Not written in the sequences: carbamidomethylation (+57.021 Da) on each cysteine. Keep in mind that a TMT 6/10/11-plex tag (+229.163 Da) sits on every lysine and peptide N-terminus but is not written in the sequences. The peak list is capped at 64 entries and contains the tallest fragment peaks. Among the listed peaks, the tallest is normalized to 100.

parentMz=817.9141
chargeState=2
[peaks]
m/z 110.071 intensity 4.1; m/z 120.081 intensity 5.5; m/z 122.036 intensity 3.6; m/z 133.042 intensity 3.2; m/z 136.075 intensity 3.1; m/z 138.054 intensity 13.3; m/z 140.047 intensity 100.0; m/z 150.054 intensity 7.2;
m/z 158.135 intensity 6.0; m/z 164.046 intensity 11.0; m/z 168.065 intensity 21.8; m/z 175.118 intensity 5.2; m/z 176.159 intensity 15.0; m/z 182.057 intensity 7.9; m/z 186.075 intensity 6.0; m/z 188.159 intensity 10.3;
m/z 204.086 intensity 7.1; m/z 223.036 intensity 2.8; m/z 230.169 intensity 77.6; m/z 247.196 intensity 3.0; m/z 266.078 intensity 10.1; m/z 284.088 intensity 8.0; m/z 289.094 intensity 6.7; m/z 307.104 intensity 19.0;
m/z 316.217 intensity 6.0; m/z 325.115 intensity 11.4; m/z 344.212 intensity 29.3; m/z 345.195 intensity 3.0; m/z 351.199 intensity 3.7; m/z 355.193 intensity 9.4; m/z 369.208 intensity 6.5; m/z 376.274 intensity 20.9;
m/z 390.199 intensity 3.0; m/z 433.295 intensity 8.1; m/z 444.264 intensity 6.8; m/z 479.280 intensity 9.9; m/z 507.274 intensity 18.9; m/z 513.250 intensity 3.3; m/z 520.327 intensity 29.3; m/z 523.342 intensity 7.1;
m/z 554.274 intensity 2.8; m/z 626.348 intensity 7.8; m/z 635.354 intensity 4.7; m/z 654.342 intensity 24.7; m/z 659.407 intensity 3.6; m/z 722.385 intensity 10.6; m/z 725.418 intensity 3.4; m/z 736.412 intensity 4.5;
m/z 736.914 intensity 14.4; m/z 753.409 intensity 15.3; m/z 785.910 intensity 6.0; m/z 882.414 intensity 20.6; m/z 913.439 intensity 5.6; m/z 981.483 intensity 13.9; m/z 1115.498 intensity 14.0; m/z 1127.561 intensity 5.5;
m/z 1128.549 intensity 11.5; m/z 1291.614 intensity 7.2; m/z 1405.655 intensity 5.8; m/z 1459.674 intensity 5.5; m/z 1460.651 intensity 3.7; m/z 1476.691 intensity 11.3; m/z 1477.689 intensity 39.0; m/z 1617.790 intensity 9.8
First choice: NYFVCSDSGK
Reliability: very high
Modifications: only the fixed ones
Formula: C66[13C]8H113N15[15N]2O22S
Calculated monoisotopic mass: 1633.8176 Da
Bonds covered: 9 of 9
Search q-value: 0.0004
From protein: Uncharacterized protein (NEMVEDRAFT_v1g85128, A7RKJ9)
Precursor neutral mass: 1633.814 Da
Order not fixed by the main ion series: none
Annotated peaks:
120.081,immonium F
133.042,immonium C(cam)
136.075,immonium Y
230.169,tag ion
316.217,a(1)
344.212,b(1)
376.274,y(1)
433.295,y(2)
479.280,a(2)
507.274,b(2)
520.327,y(3)
626.348,a(3)
635.354,y(4)
654.342,b(3)
722.385,y(5)
725.418,a(4)
753.409,b(4)
882.414,y(6)
913.439,b(5)
981.483,y(7)
1115.498,b(7)
1128.549,y(8)
1291.614,y(9)

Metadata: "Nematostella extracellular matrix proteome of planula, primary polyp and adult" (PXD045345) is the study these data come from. Organism(s): Nematostella vectensis. Experimental condition: material: decellularized mesoglea (extracellular matrix). Digest: trypsin. The instrument was Q Exactive.